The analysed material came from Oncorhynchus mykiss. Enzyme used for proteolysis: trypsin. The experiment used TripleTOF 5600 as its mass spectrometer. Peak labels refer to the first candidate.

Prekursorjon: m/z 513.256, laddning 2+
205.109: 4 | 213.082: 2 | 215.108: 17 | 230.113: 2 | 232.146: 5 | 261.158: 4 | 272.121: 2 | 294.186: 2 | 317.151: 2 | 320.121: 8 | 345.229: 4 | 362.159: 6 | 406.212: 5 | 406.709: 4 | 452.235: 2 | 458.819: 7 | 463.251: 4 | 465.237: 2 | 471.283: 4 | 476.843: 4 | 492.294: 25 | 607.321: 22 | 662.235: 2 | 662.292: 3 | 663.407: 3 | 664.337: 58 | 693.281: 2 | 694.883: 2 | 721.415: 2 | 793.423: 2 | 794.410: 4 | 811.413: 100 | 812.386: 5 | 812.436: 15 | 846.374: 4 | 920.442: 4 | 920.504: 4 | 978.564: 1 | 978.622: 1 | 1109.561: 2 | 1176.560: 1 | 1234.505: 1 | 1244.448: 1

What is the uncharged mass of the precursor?
Result 1024.497 Da; calc: (m/z − 1.00728) × 2.

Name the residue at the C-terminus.
Arginine (R).

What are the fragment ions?
345.229 -> y3+ +LGR, 492.294 -> y4+ +F, 607.321 -> y5+ +D, 664.337 -> y6+ +G, 811.413 -> y7+ +F, 406.212 -> y7++, 261.158 -> internal-FL

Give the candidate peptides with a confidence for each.
1. DVFGDFLGR, probability 99%

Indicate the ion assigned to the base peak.
For m/z 811.413, the assignment is y7+: the last 7 residues (FGDFLGR), charge 1+.

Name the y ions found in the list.
y3, y4, y5, y6 and y7.